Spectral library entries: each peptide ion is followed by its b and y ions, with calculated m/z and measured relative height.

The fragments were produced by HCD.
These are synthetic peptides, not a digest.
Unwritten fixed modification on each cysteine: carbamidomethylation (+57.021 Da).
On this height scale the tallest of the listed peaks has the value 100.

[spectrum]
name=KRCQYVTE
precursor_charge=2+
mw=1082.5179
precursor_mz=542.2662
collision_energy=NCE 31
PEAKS
(148.06 45) [y1]
(249.11 100) [y2]
(368.68 22) [b5^2]
(418.22 58) [b6^2]
(468.74 21) [b7^2]
(573.29 20) [b4]
(736.36 38) [b5]
(835.42 77) [b6]

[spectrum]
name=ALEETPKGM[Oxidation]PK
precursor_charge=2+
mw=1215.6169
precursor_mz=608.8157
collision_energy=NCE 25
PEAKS
(185.13 46) [b2]
(244.17 22) [y2]
(314.17 19) [b3]
(337.19 2) [y6^2]
(387.71 9) [y7^2]
(391.20 1) [y3]
(443.21 14) [b4]
(448.22 10) [y4]
(452.23 22) [y8^2]
(516.76 100) [y9^2]
(544.26 20) [b5]
(573.30 28) [y10^2]
(576.32 4) [y5]
(673.37 86) [y6]
(774.42 32) [y7]
(903.46 28) [y8]
(973.47 14) [b9]
(1032.50 33) [y9]

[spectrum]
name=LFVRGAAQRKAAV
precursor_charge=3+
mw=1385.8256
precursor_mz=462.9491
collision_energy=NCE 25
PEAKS
(118.09 19) [y1]
(189.12 12) [y2]
(261.16 11) [b2]
(372.23 3) [y7^2]
(500.30 5) [b9^2]
(514.31 6) [y10^2]
(563.84 77) [y11^2]
(564.34 50) [b10^2]
(599.86 38) [b11^2]
(635.38 83) [b12^2]
(637.38 100) [y12^2]
(644.39 75) [b6]
(672.42 4) [y6]

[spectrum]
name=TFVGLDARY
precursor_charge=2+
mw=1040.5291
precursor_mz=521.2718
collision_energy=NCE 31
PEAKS
(182.08 8) [y1]
(249.12 90) [b2]
(338.18 2) [y2]
(348.19 6) [b3]
(397.21 4) [y7^2]
(405.21 2) [b4]
(409.22 42) [y3]
(524.25 16) [y4]
(637.33 10) [y5]
(694.35 100) [y6]
(793.42 100) [y7]
(940.49 2) [y8]

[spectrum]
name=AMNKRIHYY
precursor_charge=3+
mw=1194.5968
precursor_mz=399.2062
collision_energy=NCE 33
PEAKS
(182.08 66) [y1]
(203.08 10) [b2]
(301.17 2) [b5^2]
(345.14 58) [y2]
(426.24 100) [b7^2]
(440.25 10) [y6^2]
(482.20 9) [y3]
(497.27 46) [y7^2]
(507.77 11) [b8^2]
(562.79 57) [y8^2]
(601.32 8) [b5]
(714.41 4) [b6]
(751.39 13) [y5]
(851.47 7) [b7]
(879.48 12) [y6]
(993.53 12) [y7]

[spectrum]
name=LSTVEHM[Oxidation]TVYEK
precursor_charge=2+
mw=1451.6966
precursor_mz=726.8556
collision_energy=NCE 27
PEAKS
(147.11 61) [y1]
(201.12 27) [b2]
(276.16 49) [y2]
(302.17 19) [b3]
(401.24 13) [b4]
(439.22 81) [y3]
(458.22 5) [b8^2]
(462.22 15) [y7^2]
(507.75 3) [b9^2]
(526.74 12) [y8^2]
(530.28 8) [b5]
(538.29 13) [y4]
(576.27 40) [y9^2]
(626.80 100) [y10^2]
(639.33 35) [y5]
(653.80 6) [b11^2]
(667.34 22) [b6]
(670.31 93) [y11^2]
(786.37 31) [y6]
(814.38 15) [b7]
(915.42 15) [b8]
(923.43 74) [y7]
(1014.49 43) [b9]
(1052.47 75) [y8]
(1151.54 22) [y9]
(1177.56 28) [b10]
(1252.59 15) [y10]
(1306.60 30) [b11]
(1339.62 6) [y11]

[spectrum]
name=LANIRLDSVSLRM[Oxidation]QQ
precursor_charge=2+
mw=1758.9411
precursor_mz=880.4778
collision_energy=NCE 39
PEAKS
(147.08 33) [y1]
(185.13 38) [b2]
(275.14 8) [y2]
(299.17 71) [b3]
(412.26 8) [b4]
(568.36 29) [b5]
(669.90 42) [b12^2]
(796.47 100) [b7]
(883.50 21) [b8]
(982.57 25) [b9]
(1069.60 25) [b10]
(1182.68 21) [b11]
(1192.60 4) [y10]